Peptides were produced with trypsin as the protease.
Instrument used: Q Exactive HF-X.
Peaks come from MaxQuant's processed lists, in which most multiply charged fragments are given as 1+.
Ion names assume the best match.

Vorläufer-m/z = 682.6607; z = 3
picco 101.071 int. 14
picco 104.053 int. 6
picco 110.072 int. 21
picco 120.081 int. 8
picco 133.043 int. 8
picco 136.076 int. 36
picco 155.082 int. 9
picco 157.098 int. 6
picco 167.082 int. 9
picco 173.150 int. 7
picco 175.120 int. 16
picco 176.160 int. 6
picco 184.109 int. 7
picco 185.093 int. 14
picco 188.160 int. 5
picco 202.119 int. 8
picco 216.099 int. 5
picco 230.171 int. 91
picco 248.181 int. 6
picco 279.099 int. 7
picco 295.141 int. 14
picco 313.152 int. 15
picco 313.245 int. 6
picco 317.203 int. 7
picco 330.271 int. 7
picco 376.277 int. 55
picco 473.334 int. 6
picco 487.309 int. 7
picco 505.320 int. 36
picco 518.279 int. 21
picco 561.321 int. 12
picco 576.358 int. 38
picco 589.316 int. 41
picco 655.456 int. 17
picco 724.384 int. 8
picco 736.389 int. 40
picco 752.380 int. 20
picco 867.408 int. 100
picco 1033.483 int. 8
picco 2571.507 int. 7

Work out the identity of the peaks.
376.277 y1
505.320 y2
576.358 y3
736.389 y4
317.203 b1
518.279 b3
589.316 b4
752.380 b5
867.408 b6
487.309 y2-H2O
1033.483 b8-H2O
561.321 a4
724.384 a5
157.098 PS-CO internal
167.082 PS-H2O internal
185.093 PS internal
216.099 SQ internal
279.099 YD internal
295.141 PSQ-H2O internal
313.152 PSQ internal
101.071 Q immonium
104.053 M immonium
133.043 C(cam) immonium
136.076 Y immonium
230.171 intact tag

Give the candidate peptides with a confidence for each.
[TMT6plex]-SSNAYDPSQMC[Carbamidomethyl]AEK[TMT6plex] 99%

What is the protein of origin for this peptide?
Bromodomain adjacent to zinc finger domain protein 1A (BAZ1A, Q9NRL2), residues 960 to 973.